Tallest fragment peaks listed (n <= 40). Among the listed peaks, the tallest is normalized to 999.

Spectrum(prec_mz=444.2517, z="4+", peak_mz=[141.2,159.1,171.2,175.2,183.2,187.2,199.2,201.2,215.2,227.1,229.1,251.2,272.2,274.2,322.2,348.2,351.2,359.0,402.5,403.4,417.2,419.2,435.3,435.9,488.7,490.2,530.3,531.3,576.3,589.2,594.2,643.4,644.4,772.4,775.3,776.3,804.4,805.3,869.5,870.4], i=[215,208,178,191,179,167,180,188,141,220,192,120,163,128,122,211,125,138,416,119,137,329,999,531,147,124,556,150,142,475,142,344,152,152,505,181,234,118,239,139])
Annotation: [(175.2, "y1 +R"), (274.2, "y2 +V"), (530.3, "y4 +QK"), (643.4, "y5 +I"), (322.2, "y5(2+)"), (772.4, "y6 +E"), (869.5, "y7 +P"), (435.3, "y7(2+)"), (199.2, "b2 +TP"), (171.2, "a2"), (531.3, "y4 M+1"), (644.4, "y5 M+1"), (870.4, "y7 M+1")]
Assignment: TPLHVEIDPEIQKVR, 99%
PTMs: none; Molecular formula: C79H132N22O24; Intensity explained: 38%; Backbone bonds with an ion: 7 of 14; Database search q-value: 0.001; Protein: Keratin, type II cytoskeletal 4 (KRT4, P19013); Protein positions: 120-134; Neutral mass: 1772.978 Da; Order not shown by the fragments: T1-P2, L3-D8, Q12-K13

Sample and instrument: The sample was prepared from Homo sapiens. Protein cleavage by trypsin. The fragment scans are low resolution (about ±0.5 m/z).